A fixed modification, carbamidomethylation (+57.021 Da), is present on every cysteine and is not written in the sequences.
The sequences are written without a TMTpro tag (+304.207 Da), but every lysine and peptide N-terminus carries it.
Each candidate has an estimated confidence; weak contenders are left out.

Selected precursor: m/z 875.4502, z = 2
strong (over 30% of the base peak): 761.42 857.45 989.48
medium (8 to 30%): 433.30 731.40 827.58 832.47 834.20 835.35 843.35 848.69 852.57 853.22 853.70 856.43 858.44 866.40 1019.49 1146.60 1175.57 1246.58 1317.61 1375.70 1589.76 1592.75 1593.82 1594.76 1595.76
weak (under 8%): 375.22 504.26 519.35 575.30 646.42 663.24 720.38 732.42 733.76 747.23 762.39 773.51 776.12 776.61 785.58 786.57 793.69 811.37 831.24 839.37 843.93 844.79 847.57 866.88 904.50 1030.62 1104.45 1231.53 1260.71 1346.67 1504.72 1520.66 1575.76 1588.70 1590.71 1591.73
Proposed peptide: QAAADLGVTEDEAR [secure, 99%]
Modified residues: only the fixed ones | Error: -0.4 ppm | Intensity explained: 48% | Cleavages seen: 10 of 13 | Organism: Streptomyces formicae | Order not fixed by the main ion series: L6-V8, T9-E10
Peak identities: 375.22 = y3 +EAR; 720.38 = y6 +TED; 989.48 = y9 +LGV; 1104.45 = y10 +D; 1175.57 = y11 +A; 1246.58 = y12 +A; 1317.61 = y13 +A; 433.30 = b1 +Q; 504.26 = b2 +A; 575.30 = b3 +A; 646.42 = b4 +A; 761.42 = b5 +D; 1030.62 = b8 +LGV; 1260.71 = b10 +TE; 1375.70 = b11 +D; 1504.72 = b12 +E; 1575.76 = b13 +A; 856.43 = b6-H2O; 857.45 = b6-NH3; 866.40 = p-H2O²⁺; 762.39 = b5 iso1

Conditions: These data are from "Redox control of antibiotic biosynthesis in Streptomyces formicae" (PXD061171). The sample was obtained from Streptomyces formicae. Experimental condition: material: whole-cell biomass; medium: SFM agar; time: 5 days growth. The proteins underwent trypsin digestion. Peptides were fragmented with CID and the spectra were recorded on Orbitrap Eclipse. Low-resolution MS/MS; allow 0.5 m/z on fragment masses.